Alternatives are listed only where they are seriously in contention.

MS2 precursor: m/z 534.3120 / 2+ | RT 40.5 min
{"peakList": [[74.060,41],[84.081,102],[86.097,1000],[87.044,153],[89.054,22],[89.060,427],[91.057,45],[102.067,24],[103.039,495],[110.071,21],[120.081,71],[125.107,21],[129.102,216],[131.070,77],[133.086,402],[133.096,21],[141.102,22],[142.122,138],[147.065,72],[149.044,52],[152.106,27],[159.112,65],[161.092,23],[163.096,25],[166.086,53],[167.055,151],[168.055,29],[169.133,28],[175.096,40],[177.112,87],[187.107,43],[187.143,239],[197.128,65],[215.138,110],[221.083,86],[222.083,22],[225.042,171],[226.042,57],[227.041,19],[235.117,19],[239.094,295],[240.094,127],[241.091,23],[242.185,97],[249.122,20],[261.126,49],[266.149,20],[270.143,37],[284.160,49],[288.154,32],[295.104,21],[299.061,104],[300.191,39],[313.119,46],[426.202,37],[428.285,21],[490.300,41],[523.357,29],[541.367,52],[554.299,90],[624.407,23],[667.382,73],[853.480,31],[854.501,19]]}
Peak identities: 166.086 is y1 +F, 313.119 is y2 +M(+15.99), 426.202 is y3 +L, 554.299 is y4 +K, 667.382 is y5 +I, 853.480 is y7 +SV, 215.138 is b2 +IT, 249.122 is y2-64, 490.300 is y4-64, 197.128 is b2-18, 284.160 is b3-18, 624.407 is b6-18, 187.143 is a2, 270.143 is internal TSV-18, 288.154 is internal TSV, 300.191 is internal SVI, 428.285 is internal SVIK, 74.060 is immonium T, 84.081 is immonium K-17, 86.097 is immonium L/I, 120.081 is immonium F
Leading candidate: ITSVIKLM(+15.99)F - 99%
Elemental formula: C50H86N10O13S; Intensity explained: 36%; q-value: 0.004; From protein: Saccharopine dehydrogenase-like oxidoreductase (SCCPDH, Q8NBX0); Neutral mass: 1066.609 Da

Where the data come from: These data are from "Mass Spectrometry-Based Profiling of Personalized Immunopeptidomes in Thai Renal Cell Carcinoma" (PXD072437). Species sampled: Homo sapiens. The sample: material: kidney tumour tissue; clinical group: renal cell carcinoma; extract: HLA class I immunopeptides (W6/32 immunoprecipitation); fraction: 10. The peptides were analyzed without enzymatic digestion. The instrument in this experiment was Q Exactive HF.